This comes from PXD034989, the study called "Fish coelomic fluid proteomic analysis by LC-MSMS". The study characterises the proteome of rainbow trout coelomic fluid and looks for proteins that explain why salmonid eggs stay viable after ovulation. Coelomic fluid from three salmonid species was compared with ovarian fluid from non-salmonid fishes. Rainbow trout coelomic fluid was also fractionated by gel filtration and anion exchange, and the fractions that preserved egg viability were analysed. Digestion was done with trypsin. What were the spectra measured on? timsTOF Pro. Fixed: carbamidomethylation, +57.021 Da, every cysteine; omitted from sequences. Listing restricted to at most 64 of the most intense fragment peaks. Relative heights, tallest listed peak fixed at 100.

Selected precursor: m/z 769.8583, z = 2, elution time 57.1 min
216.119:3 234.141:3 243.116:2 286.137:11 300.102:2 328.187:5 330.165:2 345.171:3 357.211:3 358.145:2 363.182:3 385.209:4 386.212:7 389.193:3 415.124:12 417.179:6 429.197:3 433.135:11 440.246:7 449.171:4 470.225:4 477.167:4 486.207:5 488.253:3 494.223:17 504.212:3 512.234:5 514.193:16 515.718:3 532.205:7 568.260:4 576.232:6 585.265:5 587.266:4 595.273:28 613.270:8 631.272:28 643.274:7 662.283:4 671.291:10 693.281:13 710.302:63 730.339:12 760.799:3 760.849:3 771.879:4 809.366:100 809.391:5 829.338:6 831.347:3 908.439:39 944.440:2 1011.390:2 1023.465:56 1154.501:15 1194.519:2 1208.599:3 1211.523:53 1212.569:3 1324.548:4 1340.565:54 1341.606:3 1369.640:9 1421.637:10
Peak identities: 234.141 is y2, 286.137 is VEG internal, 328.187 is b3, 345.171 is y3-H2O, 357.211 is a4, 363.182 is y3, 385.209 is b4, 417.179 is VEGM internal, 429.197 is DVVD internal, 433.135 is EGMD internal, 449.171 is TMES internal, 494.223 is y4, 512.234 is y9++, 595.273 is y5, 613.270 is b6-H2O, 631.272 is b6, 662.283 is y12-NH3++, 693.281 is y6-NH3, 710.302 is y6, 730.339 is b7, 760.849 is precursor-H2O++, 809.366 is y7, 908.439 is y8, 944.440 is b9, 1023.465 is y9, 1154.501 is y10, 1194.519 is y11-NH3, 1211.523 is y11, 1340.565 is y12, 1421.637 is y13-H2O
Best match: VVEGMDVVDTMESK
P(correct): 99%
PTMs: none
Theoretical neutral mass: 1537.7004 Da
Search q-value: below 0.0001
Protein: Peptidyl-prolyl cis-trans isomerase (ppiab, A0A6P6KVB4)
Location: 132-145
Precursor neutral mass: 1537.702 Da
Order not shown by the fragments: S13-K14